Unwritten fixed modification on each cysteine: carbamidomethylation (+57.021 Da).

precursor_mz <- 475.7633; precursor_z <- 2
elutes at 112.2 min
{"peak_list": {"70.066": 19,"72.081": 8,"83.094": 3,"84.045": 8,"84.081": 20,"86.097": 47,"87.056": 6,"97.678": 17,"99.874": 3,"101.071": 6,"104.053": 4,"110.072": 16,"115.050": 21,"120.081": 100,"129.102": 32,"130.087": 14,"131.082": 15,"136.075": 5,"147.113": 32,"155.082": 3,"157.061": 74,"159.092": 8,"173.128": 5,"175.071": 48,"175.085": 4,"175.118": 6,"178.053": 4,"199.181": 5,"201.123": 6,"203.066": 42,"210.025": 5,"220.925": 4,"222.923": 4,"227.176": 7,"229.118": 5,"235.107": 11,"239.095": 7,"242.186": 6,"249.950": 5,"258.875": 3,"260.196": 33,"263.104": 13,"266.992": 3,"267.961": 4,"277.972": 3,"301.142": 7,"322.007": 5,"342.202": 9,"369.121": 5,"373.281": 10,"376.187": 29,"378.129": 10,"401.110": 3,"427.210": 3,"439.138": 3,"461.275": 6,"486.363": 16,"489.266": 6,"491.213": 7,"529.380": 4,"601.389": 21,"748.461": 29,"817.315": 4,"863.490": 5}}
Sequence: SDFDLILK
P(correct): 99%
Runners-up: none
Calculated mass: 949.5120 Da
Intensity explained: 64%
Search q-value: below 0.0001
Species: Leishmania tarentolae
Observed mass: 949.512 Da
Order taken from the database: none
Fragment annotation: 147.113 is y1, 260.196 is y2, 373.281 is y3, 486.363 is y4, 601.389 is y5, 748.461 is y6, 863.490 is y7, 203.066 is b2, 129.102 is y1-H2O, 130.087 is y1-NH3, 242.186 is y2-H2O, 175.071 is a2, 199.181 is internal LI-CO, 201.123 is internal DL-CO, 227.176 is internal LI, 229.118 is internal DL, 235.107 is internal DF-CO, 263.104 is internal DF, 342.202 is internal DLI, 376.187 is internal FDL, 378.129 is internal DFD, 491.213 is internal DFDL, 84.081 is K-NH3 immonium, 86.097 is L/I immonium, 120.081 is F immonium

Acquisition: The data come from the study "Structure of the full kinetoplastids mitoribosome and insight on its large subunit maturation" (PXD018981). Species in the dataset: Leishmania tarentolae and Trypanosoma cruzi cruzi. The proteins were cleaved with trypsin. Mass spectrometer: Q Exactive. Fragmentation method: HCD.